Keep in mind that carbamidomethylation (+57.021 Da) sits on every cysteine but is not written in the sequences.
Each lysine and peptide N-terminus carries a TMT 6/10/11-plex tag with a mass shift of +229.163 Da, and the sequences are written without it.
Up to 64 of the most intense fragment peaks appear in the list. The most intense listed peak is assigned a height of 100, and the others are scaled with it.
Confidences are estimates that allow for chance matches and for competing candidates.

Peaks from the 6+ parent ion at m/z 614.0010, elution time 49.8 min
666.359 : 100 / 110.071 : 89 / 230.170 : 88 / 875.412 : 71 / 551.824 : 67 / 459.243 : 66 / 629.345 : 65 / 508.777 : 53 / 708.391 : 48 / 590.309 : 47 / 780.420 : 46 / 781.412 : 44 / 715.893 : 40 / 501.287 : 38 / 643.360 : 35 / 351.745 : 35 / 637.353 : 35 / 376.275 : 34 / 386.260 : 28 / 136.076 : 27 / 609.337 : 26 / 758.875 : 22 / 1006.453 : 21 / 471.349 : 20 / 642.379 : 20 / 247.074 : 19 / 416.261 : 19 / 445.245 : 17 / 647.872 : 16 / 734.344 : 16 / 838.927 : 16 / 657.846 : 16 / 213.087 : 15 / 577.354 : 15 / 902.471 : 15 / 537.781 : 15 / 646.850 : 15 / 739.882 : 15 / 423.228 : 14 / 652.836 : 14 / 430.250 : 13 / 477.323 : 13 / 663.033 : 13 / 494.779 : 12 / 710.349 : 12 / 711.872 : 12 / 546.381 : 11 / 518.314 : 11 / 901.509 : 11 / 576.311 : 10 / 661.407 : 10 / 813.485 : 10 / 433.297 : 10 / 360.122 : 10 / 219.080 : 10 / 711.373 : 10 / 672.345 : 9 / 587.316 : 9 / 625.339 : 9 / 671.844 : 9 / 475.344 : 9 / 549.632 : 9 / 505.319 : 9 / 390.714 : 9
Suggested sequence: ALNDHHVYLEGTLLKPN(deam)MVTAGHACTK [98%]
Modified residues: deamidation on N17; Error: -0.2 ppm; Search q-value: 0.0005; From protein: Fructose-bisphosphate aldolase B (Aldob, Q91Y97); Location: 216-242; Protein's organism: Mus musculus; Precursor neutral mass: 3677.962 Da
Fragment ions: 110.07: H immonium | 136.08: Y immonium | 213.09: int. PN(deam) | 219.08: int. N(deam)M-CO | 230.17: cleaved tag | 247.07: int. N(deam)M | 376.28: y1 | 390.71: b5 2+ | 423.23: y5 2+ | 459.24: b6 2+ | 471.35: int. LK | 477.32: y2 | 508.78: b7 2+ | 537.78: y8 2+ | 587.32: y9 2+ | 590.31: b8 2+ | 625.34: y13 3+ | 637.35: y3 | 643.36: b4 | 646.85: b9 2+ | 652.84: y10 2+ | 663.03: y14 3+ | 708.39: y4 | 710.35: y11 2+ | 711.37: b10 2+ | 711.87: b10 2+ iso1 | 739.88: b11 2+ | 758.88: y12 2+ | 780.42: b5 | 902.47: y6

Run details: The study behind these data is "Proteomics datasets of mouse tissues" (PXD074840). The sample was obtained from Mus musculus. Experimental condition: strain: C57BL/6N; sex: male and female mixed in TMT set. The protease here was trypsin. The measurements used Orbitrap Exploris 240 as the mass spectrometer and HCD for fragmentation.